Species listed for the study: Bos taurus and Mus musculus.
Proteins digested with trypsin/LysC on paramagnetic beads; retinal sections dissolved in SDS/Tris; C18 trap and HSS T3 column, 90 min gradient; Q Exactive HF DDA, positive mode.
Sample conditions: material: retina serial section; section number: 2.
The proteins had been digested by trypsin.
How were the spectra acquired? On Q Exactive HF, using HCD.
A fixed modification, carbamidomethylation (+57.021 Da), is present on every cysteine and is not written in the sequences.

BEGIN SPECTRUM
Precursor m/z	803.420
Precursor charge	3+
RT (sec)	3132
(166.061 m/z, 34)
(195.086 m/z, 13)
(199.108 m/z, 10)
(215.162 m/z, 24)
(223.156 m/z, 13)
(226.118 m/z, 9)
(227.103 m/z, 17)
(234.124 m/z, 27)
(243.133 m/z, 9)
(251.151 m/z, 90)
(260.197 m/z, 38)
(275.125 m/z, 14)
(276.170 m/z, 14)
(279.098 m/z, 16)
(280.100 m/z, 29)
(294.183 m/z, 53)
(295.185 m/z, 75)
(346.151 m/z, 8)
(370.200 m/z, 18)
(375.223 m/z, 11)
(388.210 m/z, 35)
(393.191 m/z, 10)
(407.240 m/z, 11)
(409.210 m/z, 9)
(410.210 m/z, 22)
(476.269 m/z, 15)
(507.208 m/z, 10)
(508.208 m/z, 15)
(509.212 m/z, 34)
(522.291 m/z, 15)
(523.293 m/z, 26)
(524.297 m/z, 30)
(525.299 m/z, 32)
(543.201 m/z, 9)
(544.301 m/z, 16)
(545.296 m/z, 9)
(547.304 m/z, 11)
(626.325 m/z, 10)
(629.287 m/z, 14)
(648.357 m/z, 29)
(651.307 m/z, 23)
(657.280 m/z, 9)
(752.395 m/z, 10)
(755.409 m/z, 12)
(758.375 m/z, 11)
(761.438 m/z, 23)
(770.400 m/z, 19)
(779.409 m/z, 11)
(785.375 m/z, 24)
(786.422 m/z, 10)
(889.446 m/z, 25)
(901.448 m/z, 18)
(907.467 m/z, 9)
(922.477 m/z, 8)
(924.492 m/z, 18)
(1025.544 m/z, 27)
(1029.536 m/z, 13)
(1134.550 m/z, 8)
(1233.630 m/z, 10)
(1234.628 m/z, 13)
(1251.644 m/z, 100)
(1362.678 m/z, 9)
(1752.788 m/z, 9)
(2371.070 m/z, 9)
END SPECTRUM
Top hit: IHHGVIEDKQPETYLTATDLK (99%)
Modified residues: none
Calculated monoisotopic mass: 2407.2383 Da
Bonds covered: 15 of 20
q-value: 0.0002
Source protein: Interphotoreceptor matrix proteoglycan 1 (Impg1, Q8R1W8)
Residues: 338-358
Organism: Mus musculus
Precursor neutral mass: 2407.238 Da
Residues whose order the peaks leave open: I1-H2, G4-V5, I6-E7, P11-E12, L20-K21
Explained peaks:
195.086,int(HG)
199.108,int(PE-CO)
223.156,a2
226.118,int(QP)
227.103,int(PE)
243.133,int(IE)
251.151,b2
260.197,y2
275.125,int(HH)
370.200,b3-H2O
375.223,y3
388.210,b3
407.240,int(HGVI)
476.269,y4
544.301,b5
547.304,y5
626.325,y11++
648.357,y6
761.438,y7
786.422,b7
901.448,b8
907.467,y8-NH3
922.477,b16-H2O++
924.492,y8
1025.544,y9
1029.536,b9
1233.630,y11-H2O
1234.628,y11-NH3
1251.644,y11
1362.678,y12-NH3